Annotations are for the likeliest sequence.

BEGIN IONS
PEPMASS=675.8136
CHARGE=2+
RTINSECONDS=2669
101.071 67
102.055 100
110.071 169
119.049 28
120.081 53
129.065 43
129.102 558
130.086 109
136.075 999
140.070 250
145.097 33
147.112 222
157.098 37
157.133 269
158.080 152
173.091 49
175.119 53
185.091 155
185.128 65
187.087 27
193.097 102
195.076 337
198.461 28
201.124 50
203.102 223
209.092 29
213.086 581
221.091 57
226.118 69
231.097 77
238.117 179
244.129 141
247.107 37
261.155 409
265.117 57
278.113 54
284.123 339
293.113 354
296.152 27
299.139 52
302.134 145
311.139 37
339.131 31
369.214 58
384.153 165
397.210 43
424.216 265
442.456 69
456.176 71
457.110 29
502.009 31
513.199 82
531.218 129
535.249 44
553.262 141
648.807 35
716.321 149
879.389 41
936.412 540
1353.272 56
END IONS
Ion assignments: a1 at 102.055; y1-H2O at 129.102; y1-NH3 at 130.086; Imm-Y at 136.075; internal-TA-CO at 145.097; y1 at 147.112; internal-AI-CO at 157.133; internal-TA at 173.091; internal-AI at 185.128; internal-GY-CO at 193.097; a2 at 203.102; b2-H2O at 213.086; internal-GY at 221.091; b2 at 231.097; y2-NH3 at 244.129; y2 at 261.155; internal-YE-CO at 265.117; internal-YN at 278.113; b3-H2O at 284.123; internal-YE at 293.113; b3 at 302.134; internal-GYY at 384.153; b4-H2O at 397.210; y3 at 424.216; internal-YYE at 456.176; internal-GYYE at 513.199; y4-H2O at 535.249; y4 at 553.262; y5 at 716.321; y6 at 879.389; y7 at 936.412
Potential peptides:
* ETAIGYYEYNK (prob. 0.99)
Modified residues: none; Formula: C62H87N13O21; From protein: Methyl-accepting chemotaxis protein (HMPREF9195_00648, A0AA87THF8); Observed mass: 1349.613 Da

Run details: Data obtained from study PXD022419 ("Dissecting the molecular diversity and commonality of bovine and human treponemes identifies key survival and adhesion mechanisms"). Sample conditions: material: cell pellet. Digestion of the proteins employed trypsin. Which instrument? Q Exactive.